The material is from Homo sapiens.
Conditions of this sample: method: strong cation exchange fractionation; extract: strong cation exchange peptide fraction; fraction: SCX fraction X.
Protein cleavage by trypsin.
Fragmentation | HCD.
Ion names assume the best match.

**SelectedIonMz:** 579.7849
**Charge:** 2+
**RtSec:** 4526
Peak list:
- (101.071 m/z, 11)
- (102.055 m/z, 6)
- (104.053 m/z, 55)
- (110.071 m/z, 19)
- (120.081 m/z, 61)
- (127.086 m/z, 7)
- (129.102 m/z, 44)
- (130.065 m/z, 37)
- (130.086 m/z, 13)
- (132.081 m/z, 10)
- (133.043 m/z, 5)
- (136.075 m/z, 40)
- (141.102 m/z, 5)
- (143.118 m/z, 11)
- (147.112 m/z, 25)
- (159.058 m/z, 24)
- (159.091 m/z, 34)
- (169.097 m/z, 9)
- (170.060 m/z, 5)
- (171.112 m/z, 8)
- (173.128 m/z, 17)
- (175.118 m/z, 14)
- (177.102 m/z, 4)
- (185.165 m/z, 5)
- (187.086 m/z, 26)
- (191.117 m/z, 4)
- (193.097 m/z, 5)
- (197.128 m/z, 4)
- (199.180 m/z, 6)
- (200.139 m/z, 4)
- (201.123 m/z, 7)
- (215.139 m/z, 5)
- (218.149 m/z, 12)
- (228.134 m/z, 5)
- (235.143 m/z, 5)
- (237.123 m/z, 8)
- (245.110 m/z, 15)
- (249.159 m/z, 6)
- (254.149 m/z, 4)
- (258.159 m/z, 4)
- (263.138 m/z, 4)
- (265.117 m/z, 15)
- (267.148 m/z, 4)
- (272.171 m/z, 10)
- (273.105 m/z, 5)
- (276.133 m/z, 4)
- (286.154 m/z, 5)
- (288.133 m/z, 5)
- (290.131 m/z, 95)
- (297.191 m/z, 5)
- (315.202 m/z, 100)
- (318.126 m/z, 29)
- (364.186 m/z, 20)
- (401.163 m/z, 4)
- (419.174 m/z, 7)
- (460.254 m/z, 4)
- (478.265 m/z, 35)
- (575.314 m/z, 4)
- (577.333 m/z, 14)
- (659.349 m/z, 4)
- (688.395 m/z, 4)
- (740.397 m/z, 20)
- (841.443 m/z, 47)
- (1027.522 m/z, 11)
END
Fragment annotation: 147.112 is y1 +K; 218.149 is y2 +A; 315.202 is y3 +P; 478.265 is y4 +Y; 577.333 is y5 +V; 740.397 is y6 +Y; 841.443 is y7 +T; 1027.522 is y8 +W; 318.126 is b2 +MW; 419.174 is b3 +T; 129.102 is y1-H2O; 130.086 is y1-NH3; 200.139 is y2-H2O; 201.123 is y2-NH3; 297.191 is y3-H2O; 460.254 is y4-H2O; 401.163 is b3-H2O; 290.131 is a2; 141.102 is int PA-CO; 169.097 is int PA; 235.143 is int YV-CO; 237.123 is int TY-CO; 263.138 is int YV; 265.117 is int TY; 288.133 is int WT; 364.186 is int TYV; 104.053 is imm M; 136.075 is imm Y; 159.091 is imm W
Ranked matches: {"MWTYVYPAK": 0.99}
PTMs: none | Molecular formula: C57H79N11O13S | Explained intensity: 65% | Cleavages seen: 8 of 8 | Protein's organism: Homo sapiens | Observed mass: 1157.555 Da